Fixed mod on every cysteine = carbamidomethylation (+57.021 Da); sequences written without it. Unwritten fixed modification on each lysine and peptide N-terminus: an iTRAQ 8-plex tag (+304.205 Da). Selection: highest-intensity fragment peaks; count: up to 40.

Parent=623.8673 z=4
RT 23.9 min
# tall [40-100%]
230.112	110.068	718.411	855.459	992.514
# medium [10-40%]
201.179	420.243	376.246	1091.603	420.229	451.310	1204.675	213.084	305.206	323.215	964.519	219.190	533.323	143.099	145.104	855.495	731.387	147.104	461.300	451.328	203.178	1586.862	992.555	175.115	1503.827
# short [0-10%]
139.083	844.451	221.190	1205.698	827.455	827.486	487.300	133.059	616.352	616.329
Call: ALNDHHVLLEGTLLKPN
Conf.: 0.99
Competing matches: none
Modifications: only the fixed ones | Monoisotopic mass: 2491.4372 Da | Precursor mass error: +1.2 ppm | Explained intensity: 44% | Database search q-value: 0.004 | Observed mass: 2491.440 Da | Order taken from the database: L2-D4, L9-G11, T12-K15
Marked peaks: y2 230.11, b4 718.41, b5 855.46, b6 992.51, b1 376.25, b7 1091.60, b8 1204.68, y2-NH3 213.08, a6 964.52, b12-H2O 1586.86, b11 1503.83, y1 133.06

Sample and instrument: Taxonomy: Arachis hypogaea. Recorded for this sample: run type: fraction series; material: shell; extract: high-pH reversed-phase peptide fraction; itraq channels: mixed treatment conditions. The protease used was trypsin. The spectra were recorded on TripleTOF 5600.